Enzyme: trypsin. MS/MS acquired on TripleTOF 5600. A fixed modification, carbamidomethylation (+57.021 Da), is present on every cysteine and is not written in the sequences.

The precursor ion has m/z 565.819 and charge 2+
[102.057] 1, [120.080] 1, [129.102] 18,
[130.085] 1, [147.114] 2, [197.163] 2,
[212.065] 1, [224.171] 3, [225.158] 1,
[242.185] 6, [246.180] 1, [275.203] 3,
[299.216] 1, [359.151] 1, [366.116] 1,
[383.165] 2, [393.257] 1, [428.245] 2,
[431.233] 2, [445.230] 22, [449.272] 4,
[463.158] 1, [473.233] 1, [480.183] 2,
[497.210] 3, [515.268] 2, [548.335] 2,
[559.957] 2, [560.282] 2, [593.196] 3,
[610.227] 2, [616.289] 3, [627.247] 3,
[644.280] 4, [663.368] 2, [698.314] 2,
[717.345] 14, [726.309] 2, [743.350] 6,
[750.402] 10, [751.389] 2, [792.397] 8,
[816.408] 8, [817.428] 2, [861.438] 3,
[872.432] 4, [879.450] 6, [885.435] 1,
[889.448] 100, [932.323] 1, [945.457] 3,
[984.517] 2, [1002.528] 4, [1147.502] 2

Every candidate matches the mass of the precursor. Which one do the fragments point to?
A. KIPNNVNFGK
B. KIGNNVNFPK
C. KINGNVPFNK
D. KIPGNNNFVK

KIPGNNNFVK, choice D. Matched b and y ions per candidate: 7 for A, 6 for B, 6 for C and 9 for D.

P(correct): 99%
Annotation:
147.114  y1
246.180  y2
393.257  y3
792.397  y7
889.448  y8
445.230  y8(2+)
1002.528  y9
242.185  b2
984.517  b9
129.102  y1-H2O
130.085  y1-NH3
872.432  y8-NH3
225.158  b2-NH3
383.165  internal PGNN
497.210  internal PGNNN
644.280  internal PGNNNF
120.080  Imm-F